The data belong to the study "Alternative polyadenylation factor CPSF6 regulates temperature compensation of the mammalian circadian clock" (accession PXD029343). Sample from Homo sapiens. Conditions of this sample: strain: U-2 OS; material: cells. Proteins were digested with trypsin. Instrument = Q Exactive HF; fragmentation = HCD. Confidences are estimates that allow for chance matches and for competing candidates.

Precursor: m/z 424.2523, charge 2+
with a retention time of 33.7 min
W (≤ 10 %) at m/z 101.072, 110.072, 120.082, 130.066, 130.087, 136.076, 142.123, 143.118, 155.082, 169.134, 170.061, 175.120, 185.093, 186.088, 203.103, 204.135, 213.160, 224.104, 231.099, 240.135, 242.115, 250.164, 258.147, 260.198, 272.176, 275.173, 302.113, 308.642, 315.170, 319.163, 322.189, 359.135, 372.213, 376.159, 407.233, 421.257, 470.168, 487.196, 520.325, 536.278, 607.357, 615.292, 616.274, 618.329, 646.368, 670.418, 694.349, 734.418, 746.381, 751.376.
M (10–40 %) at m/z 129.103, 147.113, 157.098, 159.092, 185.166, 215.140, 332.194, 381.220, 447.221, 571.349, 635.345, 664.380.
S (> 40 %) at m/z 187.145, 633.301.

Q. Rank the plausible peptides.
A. IVVEM(ox)IK
Confidence: high

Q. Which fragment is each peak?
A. 147.113 is y1 | 260.198 is y2 | 407.233 is y3 | 536.278 is y4 | 635.345 is y5 | 734.418 is y6 | 213.160 is b2 | 129.103 is y1-H2O | 130.087 is y1-NH3 | 571.349 is y5-CH4SO | 670.418 is y6-CH4SO | 185.166 is a2

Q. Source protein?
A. Exportin-5 (XPO5, Q9HAV4), residues 119 to 125.

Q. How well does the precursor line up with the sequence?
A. We calculate m/z 424.2515, so the error is +1.9 ppm.

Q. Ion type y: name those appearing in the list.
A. y1, y2, y3, y4, y5 and y6.

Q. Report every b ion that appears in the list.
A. b2.